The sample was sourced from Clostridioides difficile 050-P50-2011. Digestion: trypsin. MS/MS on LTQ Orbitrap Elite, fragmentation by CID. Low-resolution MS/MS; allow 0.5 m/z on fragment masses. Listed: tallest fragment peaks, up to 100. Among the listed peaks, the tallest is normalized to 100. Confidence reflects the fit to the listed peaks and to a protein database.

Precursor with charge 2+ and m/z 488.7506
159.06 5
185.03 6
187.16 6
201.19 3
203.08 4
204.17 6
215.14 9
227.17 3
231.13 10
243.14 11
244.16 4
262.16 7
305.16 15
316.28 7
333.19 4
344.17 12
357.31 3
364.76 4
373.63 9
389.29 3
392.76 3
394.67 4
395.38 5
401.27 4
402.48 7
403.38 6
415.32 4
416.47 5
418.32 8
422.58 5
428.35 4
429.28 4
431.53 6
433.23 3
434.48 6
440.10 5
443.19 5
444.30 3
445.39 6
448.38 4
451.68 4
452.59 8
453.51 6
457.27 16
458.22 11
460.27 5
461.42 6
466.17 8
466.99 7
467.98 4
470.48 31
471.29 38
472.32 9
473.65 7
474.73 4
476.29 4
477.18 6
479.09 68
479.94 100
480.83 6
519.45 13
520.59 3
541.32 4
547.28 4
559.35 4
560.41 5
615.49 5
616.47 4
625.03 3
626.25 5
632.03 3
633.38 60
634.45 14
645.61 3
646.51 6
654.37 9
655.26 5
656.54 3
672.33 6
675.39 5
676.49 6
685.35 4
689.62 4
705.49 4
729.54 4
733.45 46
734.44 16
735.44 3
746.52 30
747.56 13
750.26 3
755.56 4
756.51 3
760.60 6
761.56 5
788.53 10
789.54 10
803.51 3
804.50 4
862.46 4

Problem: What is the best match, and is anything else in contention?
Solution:
  DDINTITGK	high

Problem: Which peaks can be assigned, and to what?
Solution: 187.16 = y2-NH3; 203.08 = a2; 204.17 = y2; 231.13 = b2; 305.16 = y3; 316.28 = a3; 344.17 = b3; 401.27 = y4-NH3; 418.32 = y4; 479.94 = precursor-H2O^2; 519.45 = y5; 520.59 = y5 13C; 541.32 = b5-H2O; 559.35 = b5; 633.38 = y6; 634.45 = y6 13C; 654.37 = b6-H2O; 672.33 = b6; 746.52 = y7; 747.56 = y7 13C

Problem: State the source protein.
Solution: Toxin A (tcdA, P16154), residues 1519 to 1527; it is shared, with other genes numbering 5.